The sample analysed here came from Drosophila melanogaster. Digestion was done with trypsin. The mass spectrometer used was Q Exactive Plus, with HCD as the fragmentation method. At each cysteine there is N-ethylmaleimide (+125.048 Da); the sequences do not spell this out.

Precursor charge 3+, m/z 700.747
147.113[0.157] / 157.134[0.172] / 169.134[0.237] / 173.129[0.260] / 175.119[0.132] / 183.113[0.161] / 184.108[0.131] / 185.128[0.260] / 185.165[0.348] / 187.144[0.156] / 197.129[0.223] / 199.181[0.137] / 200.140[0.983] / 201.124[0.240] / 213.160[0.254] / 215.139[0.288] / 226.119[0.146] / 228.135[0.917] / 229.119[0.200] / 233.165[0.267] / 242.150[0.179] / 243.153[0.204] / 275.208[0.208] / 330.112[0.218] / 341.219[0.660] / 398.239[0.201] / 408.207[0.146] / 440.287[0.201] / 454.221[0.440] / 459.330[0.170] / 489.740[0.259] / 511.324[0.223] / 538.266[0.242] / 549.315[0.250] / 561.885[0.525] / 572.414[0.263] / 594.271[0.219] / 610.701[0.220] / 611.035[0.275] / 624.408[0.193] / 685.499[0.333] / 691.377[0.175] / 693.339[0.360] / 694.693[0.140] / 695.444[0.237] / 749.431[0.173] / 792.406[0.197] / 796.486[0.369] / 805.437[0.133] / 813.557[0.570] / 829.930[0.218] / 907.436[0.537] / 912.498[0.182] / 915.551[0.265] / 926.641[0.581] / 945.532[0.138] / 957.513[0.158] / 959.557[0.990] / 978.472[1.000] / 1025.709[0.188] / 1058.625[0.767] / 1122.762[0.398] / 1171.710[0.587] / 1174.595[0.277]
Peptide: [Delta:H(2)C(2)]-IMHGEVVDAPVLQILAIKK (low, 50%)
Measured neutral mass: 2099.219 Da
Fragment annotation: {"y1": 147.11, "a2": 243.15, "y2": 275.21, "internal VLQ": 341.22, "b3": 408.21, "b8^2": 454.22, "y4": 459.33, "b9^2": 489.74, "b10^2": 538.27, "y10^2": 561.89, "y5": 572.41, "b5": 594.27, "y17^3": 610.70, "y17^3 isotope": 611.04, "y6": 685.50, "b6": 693.34, "y13-H2O^2": 695.44, "b7": 792.41, "y7": 813.56, "b8": 907.44, "y17^2": 915.55, "y8": 926.64, "b9": 978.47, "y9": 1025.71, "y10": 1122.76, "b11": 1174.60}